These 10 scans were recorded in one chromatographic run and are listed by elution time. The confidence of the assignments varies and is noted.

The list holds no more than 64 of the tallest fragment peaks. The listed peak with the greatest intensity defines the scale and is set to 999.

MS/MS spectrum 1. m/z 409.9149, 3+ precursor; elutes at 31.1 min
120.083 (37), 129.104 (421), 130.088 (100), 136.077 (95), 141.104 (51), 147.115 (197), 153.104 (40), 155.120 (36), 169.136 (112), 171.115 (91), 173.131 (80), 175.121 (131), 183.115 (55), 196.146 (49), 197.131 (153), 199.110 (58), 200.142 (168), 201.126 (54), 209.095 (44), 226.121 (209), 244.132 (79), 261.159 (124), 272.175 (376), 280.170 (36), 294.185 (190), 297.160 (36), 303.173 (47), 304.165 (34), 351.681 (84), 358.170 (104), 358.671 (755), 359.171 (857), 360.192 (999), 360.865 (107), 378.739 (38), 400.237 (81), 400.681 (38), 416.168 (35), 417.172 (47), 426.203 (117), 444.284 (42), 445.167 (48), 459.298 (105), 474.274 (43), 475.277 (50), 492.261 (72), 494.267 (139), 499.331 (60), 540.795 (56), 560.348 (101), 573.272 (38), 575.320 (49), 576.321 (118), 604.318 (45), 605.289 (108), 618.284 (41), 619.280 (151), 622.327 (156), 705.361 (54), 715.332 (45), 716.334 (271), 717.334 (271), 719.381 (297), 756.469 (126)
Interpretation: NLDKPVTVVNK with an M+1 precursor [85%]
PTMs: none
Share of listed intensity explained: 17%
Cleavages seen: 5 of 10
Order not fixed by the main ion series: N1-K4, P5-V6
Assignments:
- y1-H2O, 129.10
- y1-NH3, 130.09
- y1, 147.12
- a2, 200.14
- y2-NH3, 244.13
- y2, 261.16
- y7++, 378.74
- y4, 459.30
- b9-NH3++, 475.28
- y5, 560.35
- y7, 756.47

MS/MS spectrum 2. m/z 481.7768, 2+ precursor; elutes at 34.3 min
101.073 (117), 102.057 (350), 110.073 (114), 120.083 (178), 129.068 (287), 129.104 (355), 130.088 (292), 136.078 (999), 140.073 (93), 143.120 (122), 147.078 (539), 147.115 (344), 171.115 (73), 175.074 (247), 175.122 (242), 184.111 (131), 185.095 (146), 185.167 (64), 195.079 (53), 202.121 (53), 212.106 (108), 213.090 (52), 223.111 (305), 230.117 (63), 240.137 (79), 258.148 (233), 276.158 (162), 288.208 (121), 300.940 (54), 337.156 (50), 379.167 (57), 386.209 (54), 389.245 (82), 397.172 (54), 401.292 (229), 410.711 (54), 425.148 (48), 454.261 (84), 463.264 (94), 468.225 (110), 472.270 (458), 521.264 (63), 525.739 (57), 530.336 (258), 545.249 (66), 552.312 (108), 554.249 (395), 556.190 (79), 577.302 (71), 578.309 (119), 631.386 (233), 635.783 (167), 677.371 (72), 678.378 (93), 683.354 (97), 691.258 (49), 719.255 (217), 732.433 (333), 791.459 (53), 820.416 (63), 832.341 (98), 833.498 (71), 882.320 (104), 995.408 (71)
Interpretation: QTTTEILR with an M+1 precursor [99%]
PTMs: none
Share of listed intensity explained: 25%
Cleavages seen: 6 of 7
Order not fixed by the main ion series: Q1-T2
Assignments:
- a1, 101.07
- imm(E), 102.06
- y1, 175.12
- a2, 202.12
- b2-H2O, 212.11
- b2-NH3, 213.09
- b2, 230.12
- y2, 288.21
- y3, 401.29
- precursor-H2O++, 472.27
- y4, 530.34
- y5, 631.39
- y6, 732.43

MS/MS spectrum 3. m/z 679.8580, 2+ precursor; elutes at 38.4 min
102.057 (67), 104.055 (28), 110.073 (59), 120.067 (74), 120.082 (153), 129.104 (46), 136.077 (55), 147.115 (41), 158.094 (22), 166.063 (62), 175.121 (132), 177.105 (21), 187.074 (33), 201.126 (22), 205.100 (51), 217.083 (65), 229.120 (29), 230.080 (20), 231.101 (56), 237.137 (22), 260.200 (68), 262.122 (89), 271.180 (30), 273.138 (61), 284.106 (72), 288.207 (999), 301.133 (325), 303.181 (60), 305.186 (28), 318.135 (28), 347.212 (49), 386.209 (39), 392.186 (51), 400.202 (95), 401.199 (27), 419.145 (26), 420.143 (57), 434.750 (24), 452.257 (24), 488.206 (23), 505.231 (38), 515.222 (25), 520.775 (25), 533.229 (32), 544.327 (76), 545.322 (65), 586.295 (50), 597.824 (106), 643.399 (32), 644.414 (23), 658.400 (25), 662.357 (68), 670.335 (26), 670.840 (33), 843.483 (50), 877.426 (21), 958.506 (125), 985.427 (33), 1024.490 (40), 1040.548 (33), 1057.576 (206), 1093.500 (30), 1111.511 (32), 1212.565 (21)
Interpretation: YHVDNAILEQR with an M+1 precursor [99%]
PTMs: none
Share of listed intensity explained: 33%
Cleavages seen: 7 of 10
Order not fixed by the main ion series: N5-A6, I7-E9
Assignments:
- imm(E), 102.06
- imm(H), 110.07
- imm(Y), 136.08
- y1-NH3, 158.09
- y1, 175.12
- a2, 273.14
- b2, 301.13
- y2, 303.18
- b3, 400.20
- y9-NH3++, 520.78
- y10++, 597.82
- y5, 658.40
- precursor-NH3++, 670.84
- y7, 843.48
- y8, 958.51
- y9-NH3, 1040.55
- y9, 1057.58

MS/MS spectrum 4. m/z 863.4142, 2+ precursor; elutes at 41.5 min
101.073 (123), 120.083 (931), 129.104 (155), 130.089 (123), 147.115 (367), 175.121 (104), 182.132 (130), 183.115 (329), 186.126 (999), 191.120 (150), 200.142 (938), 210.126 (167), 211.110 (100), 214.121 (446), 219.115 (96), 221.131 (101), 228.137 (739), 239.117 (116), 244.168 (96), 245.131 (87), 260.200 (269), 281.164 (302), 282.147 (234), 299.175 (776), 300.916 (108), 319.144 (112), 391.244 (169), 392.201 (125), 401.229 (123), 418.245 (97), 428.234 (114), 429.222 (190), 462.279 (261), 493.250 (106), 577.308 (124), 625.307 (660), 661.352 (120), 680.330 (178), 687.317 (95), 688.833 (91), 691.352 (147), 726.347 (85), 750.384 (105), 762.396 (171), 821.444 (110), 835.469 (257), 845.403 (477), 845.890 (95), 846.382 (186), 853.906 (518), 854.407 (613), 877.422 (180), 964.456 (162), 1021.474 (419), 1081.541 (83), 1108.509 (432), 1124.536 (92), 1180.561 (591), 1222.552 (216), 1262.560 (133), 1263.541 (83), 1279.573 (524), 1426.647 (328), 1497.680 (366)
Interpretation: QVAFGNSGSDANDAMIK with an M+1 precursor [99%]
PTMs: none
Share of listed intensity explained: 64%
Cleavages seen: 15 of 16
Order not fixed by the main ion series: Q1-V2
Assignments:
- a1, 101.07
- imm(F), 120.08
- y1-H2O, 129.10
- y1-NH3, 130.09
- y1, 147.12
- AF-CO internal, 191.12
- a2, 200.14
- b2-H2O, 210.13
- b2-NH3, 211.11
- AF internal, 219.12
- b2, 228.14
- y2, 260.20
- b3-H2O, 281.16
- b3-NH3, 282.15
- b3, 299.18
- FGN internal, 319.14
- y3, 391.24
- b4-H2O, 428.23
- b4-NH3, 429.22
- y4, 462.28
- y5, 577.31
- b7-NH3, 687.32
- y6, 691.35
- y7, 762.40
- precursor-H2O++, 853.91
- precursor-H2O++ isotope, 854.41
- y8, 877.42
- y9, 964.46
- y10, 1021.47
- y11, 1108.51
- y12, 1222.55
- y13-NH3, 1262.56
- b13, 1263.54
- y13, 1279.57
- y14, 1426.65
- y15, 1497.68

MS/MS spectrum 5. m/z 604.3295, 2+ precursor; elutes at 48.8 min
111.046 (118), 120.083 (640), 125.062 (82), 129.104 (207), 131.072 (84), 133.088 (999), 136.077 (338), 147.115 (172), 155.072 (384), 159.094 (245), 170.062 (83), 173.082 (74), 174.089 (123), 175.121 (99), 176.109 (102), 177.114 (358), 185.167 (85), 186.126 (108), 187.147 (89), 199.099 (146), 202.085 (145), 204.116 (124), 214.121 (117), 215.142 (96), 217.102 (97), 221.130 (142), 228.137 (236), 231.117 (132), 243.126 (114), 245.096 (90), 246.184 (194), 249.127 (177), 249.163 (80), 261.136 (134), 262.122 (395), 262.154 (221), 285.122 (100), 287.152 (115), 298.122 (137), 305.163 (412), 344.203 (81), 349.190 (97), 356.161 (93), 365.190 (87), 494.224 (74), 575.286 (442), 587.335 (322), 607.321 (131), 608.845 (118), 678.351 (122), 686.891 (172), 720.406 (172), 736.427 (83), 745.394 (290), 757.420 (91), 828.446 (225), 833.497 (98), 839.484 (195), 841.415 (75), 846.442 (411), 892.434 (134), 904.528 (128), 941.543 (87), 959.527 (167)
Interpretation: NSTAIILEMSK with an M+1 precursor [90%]
PTMs: none
Share of listed intensity explained: 12%
Cleavages seen: 7 of 10
Order not fixed by the main ion series: N1-S2, L7-E8, M9-S10
Assignments:
- y1-H2O, 129.10
- y1, 147.12
- a2, 174.09
- b2, 202.09
- b3-H2O, 285.12
- b4-H2O, 356.16
- y3, 365.19
- y5, 607.32
- y6, 720.41
- y7, 833.50
- y8, 904.53

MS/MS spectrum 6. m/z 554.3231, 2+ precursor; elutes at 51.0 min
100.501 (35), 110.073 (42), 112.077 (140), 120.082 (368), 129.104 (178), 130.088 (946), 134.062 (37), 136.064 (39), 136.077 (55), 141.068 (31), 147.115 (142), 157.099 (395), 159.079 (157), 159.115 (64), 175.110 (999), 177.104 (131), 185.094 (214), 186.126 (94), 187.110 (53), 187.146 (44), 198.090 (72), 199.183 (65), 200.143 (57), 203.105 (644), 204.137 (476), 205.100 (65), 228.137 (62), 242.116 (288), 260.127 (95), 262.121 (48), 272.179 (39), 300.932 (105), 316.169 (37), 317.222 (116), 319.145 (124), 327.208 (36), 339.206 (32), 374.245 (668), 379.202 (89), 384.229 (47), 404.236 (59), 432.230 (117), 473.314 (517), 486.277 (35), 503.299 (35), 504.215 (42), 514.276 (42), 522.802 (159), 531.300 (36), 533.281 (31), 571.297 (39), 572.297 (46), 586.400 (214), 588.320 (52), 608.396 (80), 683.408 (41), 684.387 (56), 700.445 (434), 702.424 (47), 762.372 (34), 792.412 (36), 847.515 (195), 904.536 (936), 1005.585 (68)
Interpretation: TTGFNIVGLGK with an M+1 precursor [99%]
PTMs: none
Share of listed intensity explained: 84%
Cleavages seen: 10 of 10
Order not fixed by the main ion series: none
Assignments:
- imm(F), 120.08
- y1-H2O, 129.10
- y1-NH3, 130.09
- TG-H2O internal, 141.07
- y1, 147.12
- VG internal, 157.10
- TG internal, 159.08
- a2, 175.11
- GF-CO internal, 177.10
- b2-H2O, 185.09
- y2-H2O, 186.13
- y2-NH3, 187.11
- NI-CO internal, 200.14
- b2, 203.11
- y2, 204.14
- GF internal, 205.10
- NI internal, 228.14
- b3-H2O, 242.12
- b3, 260.13
- FN internal, 262.12
- y3, 317.22
- GFN internal, 319.15
- NIV internal, 327.21
- y4, 374.25
- NIVG internal, 384.23
- GFNI internal, 432.23
- y5, 473.31
- y10++, 503.30
- b5-NH3, 504.22
- y6, 586.40
- y7, 700.45
- y8, 847.52
- y9, 904.54
- y10, 1005.59

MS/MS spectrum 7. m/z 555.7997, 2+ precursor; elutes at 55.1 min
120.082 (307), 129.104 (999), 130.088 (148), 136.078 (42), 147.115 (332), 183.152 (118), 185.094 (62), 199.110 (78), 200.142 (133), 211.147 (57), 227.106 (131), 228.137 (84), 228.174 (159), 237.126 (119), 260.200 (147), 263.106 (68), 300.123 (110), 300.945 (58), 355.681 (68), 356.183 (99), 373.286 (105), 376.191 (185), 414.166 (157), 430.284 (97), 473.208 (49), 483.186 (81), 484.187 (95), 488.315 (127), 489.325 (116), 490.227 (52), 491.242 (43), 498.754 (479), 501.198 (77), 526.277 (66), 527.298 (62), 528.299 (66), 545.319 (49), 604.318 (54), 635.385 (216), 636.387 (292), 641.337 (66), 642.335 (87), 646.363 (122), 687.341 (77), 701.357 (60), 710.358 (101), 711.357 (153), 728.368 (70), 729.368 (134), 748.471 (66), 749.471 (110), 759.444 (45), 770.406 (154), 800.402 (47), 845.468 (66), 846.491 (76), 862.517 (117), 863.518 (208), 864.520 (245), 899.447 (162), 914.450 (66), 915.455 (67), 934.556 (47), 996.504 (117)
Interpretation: IPEMITFMK with an M+1 precursor [99%]
PTMs: none
Share of listed intensity explained: 36%
Cleavages seen: 5 of 8
Order not fixed by the main ion series: M4-I5, T6-M8
Assignments:
- imm(F), 120.08
- y1-H2O, 129.10
- y1-NH3, 130.09
- y1, 147.12
- a2, 183.15
- b2, 211.15
- y8++, 498.75
- y4, 526.28
- y6, 770.41
- y7, 899.45
- y8, 996.50

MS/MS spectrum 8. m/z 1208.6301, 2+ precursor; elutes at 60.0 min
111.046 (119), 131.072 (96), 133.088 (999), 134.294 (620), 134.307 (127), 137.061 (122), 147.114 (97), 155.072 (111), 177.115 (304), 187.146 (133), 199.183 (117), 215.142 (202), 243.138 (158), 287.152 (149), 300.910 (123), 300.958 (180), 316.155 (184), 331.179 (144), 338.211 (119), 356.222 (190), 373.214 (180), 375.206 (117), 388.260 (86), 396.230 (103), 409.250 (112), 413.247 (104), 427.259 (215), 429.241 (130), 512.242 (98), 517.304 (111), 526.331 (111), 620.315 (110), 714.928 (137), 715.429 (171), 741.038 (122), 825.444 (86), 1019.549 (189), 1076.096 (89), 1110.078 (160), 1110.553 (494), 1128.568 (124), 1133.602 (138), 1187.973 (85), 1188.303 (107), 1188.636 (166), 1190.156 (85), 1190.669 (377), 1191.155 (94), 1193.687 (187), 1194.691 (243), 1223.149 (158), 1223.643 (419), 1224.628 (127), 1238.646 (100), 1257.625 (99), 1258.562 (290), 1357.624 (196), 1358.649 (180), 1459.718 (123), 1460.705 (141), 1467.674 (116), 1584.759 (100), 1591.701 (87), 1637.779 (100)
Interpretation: ELLAVTDTLTTESYM[Oxidation]LTEIQK with an M+1 precursor [99%]
PTMs: oxidation on M15
Share of listed intensity explained: 25%
Cleavages seen: 11 of 20
Order not fixed by the main ion series: E1-L2, T6-L9, S13-T17, I19-Q20
Assignments:
- y1, 147.11
- a2, 215.14
- b2, 243.14
- VTD internal, 316.16
- b3-H2O, 338.21
- b3, 356.22
- y3, 388.26
- b4-H2O, 409.25
- b4, 427.26
- y4, 517.30
- b5, 526.33
- y10-H2O++, 620.32
- b8-H2O, 825.44
- y9-H2O, 1110.55
- y9, 1128.57
- y10, 1257.63
- y11, 1358.65
- y12, 1459.72

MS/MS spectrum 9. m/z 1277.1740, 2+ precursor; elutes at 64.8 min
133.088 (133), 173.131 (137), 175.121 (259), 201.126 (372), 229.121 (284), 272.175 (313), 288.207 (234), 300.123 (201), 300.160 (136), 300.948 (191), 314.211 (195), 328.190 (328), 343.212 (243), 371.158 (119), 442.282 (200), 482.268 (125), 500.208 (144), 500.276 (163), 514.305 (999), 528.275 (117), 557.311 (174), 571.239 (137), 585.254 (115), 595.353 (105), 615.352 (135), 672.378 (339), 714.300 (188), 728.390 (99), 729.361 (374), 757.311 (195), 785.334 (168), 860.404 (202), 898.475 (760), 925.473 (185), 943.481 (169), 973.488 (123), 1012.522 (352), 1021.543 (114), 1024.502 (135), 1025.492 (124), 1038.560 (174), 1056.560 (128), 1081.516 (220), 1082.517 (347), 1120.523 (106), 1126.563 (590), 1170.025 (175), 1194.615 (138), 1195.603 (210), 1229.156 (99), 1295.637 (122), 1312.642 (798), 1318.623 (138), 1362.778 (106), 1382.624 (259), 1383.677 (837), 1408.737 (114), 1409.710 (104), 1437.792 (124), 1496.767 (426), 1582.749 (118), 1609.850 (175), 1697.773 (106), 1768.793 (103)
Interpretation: TVLADLDNTLLAWNNPEGTPELR with an M+1 precursor [99%]
PTMs: none
Share of listed intensity explained: 55%
Cleavages seen: 16 of 22
Order not fixed by the main ion series: T1-V2, A4-D5, L6-D7, N8-T9, P16-E17, P20-E21
Assignments:
- a2, 173.13
- y1, 175.12
- b2, 201.13
- DL internal, 229.12
- y2, 288.21
- LAD internal, 300.16
- b3, 314.21
- b5-H2O, 482.27
- b5, 500.28
- y4, 514.31
- b6-H2O, 595.35
- y5, 615.35
- y6, 672.38
- b7, 728.39
- y8, 898.48
- b9-H2O, 925.47
- b9, 943.48
- y9, 1012.52
- b10-H2O, 1038.56
- b10, 1056.56
- y10, 1126.56
- y11, 1312.64
- y12, 1383.68
- y13, 1496.77
- y14, 1609.85

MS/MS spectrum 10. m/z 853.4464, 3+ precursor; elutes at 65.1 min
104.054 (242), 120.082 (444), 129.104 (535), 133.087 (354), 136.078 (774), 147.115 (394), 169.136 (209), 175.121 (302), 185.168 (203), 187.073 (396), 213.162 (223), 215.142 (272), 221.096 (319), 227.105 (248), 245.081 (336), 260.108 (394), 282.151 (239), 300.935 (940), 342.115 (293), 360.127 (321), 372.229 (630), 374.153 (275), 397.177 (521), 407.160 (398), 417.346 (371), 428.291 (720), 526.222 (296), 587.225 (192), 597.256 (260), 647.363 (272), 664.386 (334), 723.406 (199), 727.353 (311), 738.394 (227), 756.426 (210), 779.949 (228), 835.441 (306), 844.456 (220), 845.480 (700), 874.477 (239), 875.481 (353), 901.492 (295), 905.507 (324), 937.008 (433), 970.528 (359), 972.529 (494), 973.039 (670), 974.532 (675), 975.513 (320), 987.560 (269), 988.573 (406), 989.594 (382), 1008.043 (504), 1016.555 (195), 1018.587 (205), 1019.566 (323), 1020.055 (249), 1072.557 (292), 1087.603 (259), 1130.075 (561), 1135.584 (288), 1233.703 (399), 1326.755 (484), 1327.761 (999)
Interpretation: EGLDEAAANELKETLEATGAS[Formyl]VALK [65%]; EGLDEAAANELKETLEAT[Formyl]GASVALK [25%]
Same sequence; the site is what is uncertain.
Assignments for the leading candidate:
- y1-H2O, 129.10
- y1, 147.12
- b2, 187.07
- b3-H2O, 282.15
- b4-H2O, 397.18
- b5-H2O, 526.22
- b6-H2O, 597.26
- y14++, 723.41
- b14-H2O++, 727.35
- y8-H2O, 756.43
- y15++, 779.95
- y16++, 844.46
- y9, 845.48
- y17++, 901.49
- y18++, 937.01
- y19++, 972.53
- y19++ isotope, 973.04
- y10, 974.53
- y20++, 1008.04
- y21++, 1072.56
- y11, 1087.60
- y22++, 1130.08

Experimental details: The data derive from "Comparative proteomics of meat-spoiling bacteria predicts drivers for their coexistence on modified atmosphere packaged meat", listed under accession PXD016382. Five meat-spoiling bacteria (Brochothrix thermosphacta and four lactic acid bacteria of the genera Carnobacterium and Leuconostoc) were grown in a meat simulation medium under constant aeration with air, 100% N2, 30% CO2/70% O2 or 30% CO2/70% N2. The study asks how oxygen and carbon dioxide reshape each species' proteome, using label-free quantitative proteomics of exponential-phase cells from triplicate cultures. Sample conditions: material: bacterial cells; medium: meat simulation medium; time: exponential growth phase. For digestion, trypsin was used. Which instrument and fragmentation? Q Exactive HF-X and HCD.